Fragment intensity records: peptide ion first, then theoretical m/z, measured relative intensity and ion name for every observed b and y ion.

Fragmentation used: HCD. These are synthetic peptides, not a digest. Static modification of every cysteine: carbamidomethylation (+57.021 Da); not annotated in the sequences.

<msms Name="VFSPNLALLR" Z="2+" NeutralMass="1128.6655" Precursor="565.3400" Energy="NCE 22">
<mz>175.119 247.144 288.203 334.176 398.756 401.287 442.272 472.324 515.806 585.408 658.356 699.451 729.393 796.504 842.477 883.536 1030.604</mz>
<intensity>1 55 3 29 50 3 86 10 8 3 1 5 1 60 1 100 9</intensity>
<ann>"y(1)" "b(2)" "y(2)" "b(3)" "y(7)^2" "y(3)" "y(8)^2" "y(4)" "y(9)^2" "y(5)" "b(6)" "y(6)" "b(7)" "y(7)" "b(8)" "y(8)" "y(9)"</ann>
</msms>

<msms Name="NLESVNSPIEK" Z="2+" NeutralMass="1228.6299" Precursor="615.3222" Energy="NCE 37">
<mz>147.113 228.134 276.155 357.177 389.239 444.209 486.292 573.324 687.367 786.436 873.468 954.489 1002.510</mz>
<intensity>11 58 31 32 6 3 100 35 37 14 44 1 41</intensity>
<ann>"y(1)" "b(2)" "y(2)" "b(3)" "y(3)" "b(4)" "y(4)" "y(5)" "y(6)" "y(7)" "y(8)" "b(9)" "y(9)"</ann>
</msms>

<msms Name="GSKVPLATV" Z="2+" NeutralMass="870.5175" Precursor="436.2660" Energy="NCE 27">
<mz>118.086 145.061 219.134 273.156 290.171 291.684 327.203 372.224 377.727 469.277 500.308 582.361 599.376 653.398 727.471 754.446</mz>
<intensity>52 6 100 11 6 4 7 38 19 7 19 37 5 98 7 37</intensity>
<ann>"y(1)" "b(2)" "y(2)" "b(3)" "y(3)" "b(6)^2" "b(7)^2" "b(4)" "b(8)^2" "b(5)" "y(5)" "b(6)" "y(6)" "b(7)" "y(7)" "b(8)"</ann>
</msms>

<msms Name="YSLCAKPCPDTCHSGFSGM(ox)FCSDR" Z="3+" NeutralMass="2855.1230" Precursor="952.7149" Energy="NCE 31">
<mz>175.119 251.103 290.146 377.178 524.217 595.254 684.277 702.277 832.816 938.856 975.366 980.433 1018.871 1067.398 1122.434 1131.445 1179.456 1266.488 1293.560 1403.547 1453.591</mz>
<intensity>71 50 13 12 23 14 22 23 18 28 23 23 22 100 17 34 42 42 13 13 14</intensity>
<ann>"y(1)" "b(2)" "y(2)" "y(3)" "b(4)" "b(5)" "y(5)" "y(12)^2" "y(14)^2" "y(16)^2" "y(8)" "b(8)" "y(17)^2" "y(18)^2" "y(9)" "y(19)^2" "y(10)" "y(11)" "b(11)" "y(12)" "b(12)"</ann>
</msms>